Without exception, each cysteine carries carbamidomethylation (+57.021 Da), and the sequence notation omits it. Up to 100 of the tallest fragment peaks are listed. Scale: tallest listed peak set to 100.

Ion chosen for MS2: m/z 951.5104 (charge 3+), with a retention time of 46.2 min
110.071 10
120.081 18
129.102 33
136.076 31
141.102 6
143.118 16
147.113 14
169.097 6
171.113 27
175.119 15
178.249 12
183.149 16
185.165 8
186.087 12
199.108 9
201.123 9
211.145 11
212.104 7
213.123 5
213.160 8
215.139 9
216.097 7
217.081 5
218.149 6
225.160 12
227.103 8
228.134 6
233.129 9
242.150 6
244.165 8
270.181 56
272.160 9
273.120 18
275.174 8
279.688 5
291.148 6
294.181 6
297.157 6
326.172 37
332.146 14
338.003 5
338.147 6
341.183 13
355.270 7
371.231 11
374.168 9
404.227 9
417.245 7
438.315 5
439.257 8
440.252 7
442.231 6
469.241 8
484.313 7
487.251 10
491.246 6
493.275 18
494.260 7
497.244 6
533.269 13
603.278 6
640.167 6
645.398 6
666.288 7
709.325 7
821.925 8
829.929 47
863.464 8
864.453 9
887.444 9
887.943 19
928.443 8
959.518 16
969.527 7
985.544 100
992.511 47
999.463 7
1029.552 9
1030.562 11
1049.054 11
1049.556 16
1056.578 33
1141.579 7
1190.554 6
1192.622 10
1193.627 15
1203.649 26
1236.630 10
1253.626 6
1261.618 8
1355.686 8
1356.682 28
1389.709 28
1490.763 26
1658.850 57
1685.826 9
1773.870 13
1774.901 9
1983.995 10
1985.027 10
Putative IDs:
  GLVITSGQLPIDPATGEFAPGGIKEQTR [99%]
Modified residues: none
Mass error: +0.5 ppm
Share of listed intensity explained: 59%
Cleavages seen: 15 of 27
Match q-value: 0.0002
Neutral mass: 2851.509 Da
Termini: one end was not made by the enzyme
Order not shown by the fragments: G1-L2, I4-T5, S6-Q8, P10-I11, P13-A14, G16-E17, P20-K24, Q26-T27
Annotation:
985.544 → y9
1658.850 → y16
270.181 → b3
992.511 → y19^2+
829.929 → y16^2+
326.172 → int. PID
1056.578 → y10
1389.709 → y13
171.113 → b2
1490.763 → y14
1203.649 → y11
887.943 → y17^2+ M+1
120.081 → imm(F)
493.275 → y9^2+
273.120 → int. SGQ
183.149 → int. LP-CO
143.118 → a2
1049.556 → y20^2+ M+1
175.119 → y1
1773.870 → y17
533.269 → y4
186.087 → int. GQ
211.145 → int. LP
1049.054 → y20^2+
371.231 → int. IKE
487.251 → int. KEQT
374.168 → int. TSGQ
215.139 → int. IT
887.444 → y17^2+
404.227 → y3
439.257 → int. LPID
185.165 → int. LV-CO
213.160 → int. LV
494.260 → int. PIDPA
484.313 → b5
212.104 → int. PGG
603.278 → int. PATGEF
169.097 → int. PA
242.150 → int. QL
141.102 → int. PA-CO
228.134 → int. GGI

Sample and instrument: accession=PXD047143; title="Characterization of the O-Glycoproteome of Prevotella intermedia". The sample material stems from Prevotella intermedia ATCC 25611 = DSM 20706. Digested with trypsin. Data acquired on Orbitrap Fusion Lumos.